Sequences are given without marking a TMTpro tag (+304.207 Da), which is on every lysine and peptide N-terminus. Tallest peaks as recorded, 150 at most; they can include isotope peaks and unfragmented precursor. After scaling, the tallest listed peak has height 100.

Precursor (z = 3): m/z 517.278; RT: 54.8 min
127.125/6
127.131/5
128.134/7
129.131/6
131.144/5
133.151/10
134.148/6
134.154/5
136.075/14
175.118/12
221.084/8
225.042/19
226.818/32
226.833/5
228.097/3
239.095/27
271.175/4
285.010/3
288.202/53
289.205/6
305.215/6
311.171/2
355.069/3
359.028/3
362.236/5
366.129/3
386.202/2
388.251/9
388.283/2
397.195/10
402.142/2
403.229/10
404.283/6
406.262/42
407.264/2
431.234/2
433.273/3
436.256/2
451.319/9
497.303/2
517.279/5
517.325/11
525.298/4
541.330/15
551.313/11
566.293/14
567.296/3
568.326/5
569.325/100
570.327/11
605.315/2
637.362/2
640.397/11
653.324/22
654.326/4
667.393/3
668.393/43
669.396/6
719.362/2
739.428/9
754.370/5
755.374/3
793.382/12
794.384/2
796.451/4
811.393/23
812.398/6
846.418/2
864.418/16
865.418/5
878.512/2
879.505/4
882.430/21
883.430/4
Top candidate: TYVAGTSYDLR (99%)
PTMs: only the fixed ones; Elemental formula: C63[13C]7H109N15[15N]2O22; Monoisotopic mass: 1548.8109 Da; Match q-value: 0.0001; Source protein: Transketolase-like pyrimidine-binding domain-containing protein (Bd3475, Q6MHR5); Protein positions: 525-535; Species: Bdellovibrio bacteriovorus; Observed mass: 1548.812 Da
Labelled peaks:
- 127.13: reporter ion
- 127.13: reporter ion
- 128.13: reporter ion
- 129.13: reporter ion
- 131.14: reporter ion
- 133.15: reporter ion
- 134.15: reporter ion
- 134.15: reporter ion
- 136.08: imm. Y
- 175.12: y1+
- 271.18: y2-NH3+
- 288.20: y2+
- 289.21: y2+ 13C
- 305.22: tag ion
- 366.13: int. SYD
- 386.20: y3-NH3+
- 397.20: y7-H2O++
- 403.23: y3+
- 406.26: b1+
- 407.26: b1+ 13C
- 517.28: precursor+++
- 541.33: a2+
- 551.31: b2-H2O+
- 566.29: y4+
- 567.30: y4+ 13C
- 569.33: b2+
- 570.33: b2+ 13C
- 640.40: a3+
- 653.32: y5+
- 654.33: y5+ 13C
- 668.39: b3+
- 669.40: b3+ 13C
- 739.43: b4+
- 754.37: y6+
- 755.37: y6+ 13C
- 793.38: y7-H2O+
- 794.38: y7-H2O+ 13C
- 796.45: b5+
- 811.39: y7+
- 812.40: y7+ 13C
- 864.42: y8-H2O+
- 865.42: y8-H2O+ 13C
- 882.43: y8+
- 883.43: y8+ 13C

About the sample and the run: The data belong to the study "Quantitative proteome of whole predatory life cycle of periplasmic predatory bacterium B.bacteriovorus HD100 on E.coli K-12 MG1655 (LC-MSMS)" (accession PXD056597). Organism of origin: Bdellovibrio bacteriovorus HD100. The sample: strain: HD100 and K-12 MG1655; material: cell pellet; genotype: wild type; medium: Ca/HEPES buffer. Digestion protease: trypsin. Recorded on Orbitrap Fusion Lumos.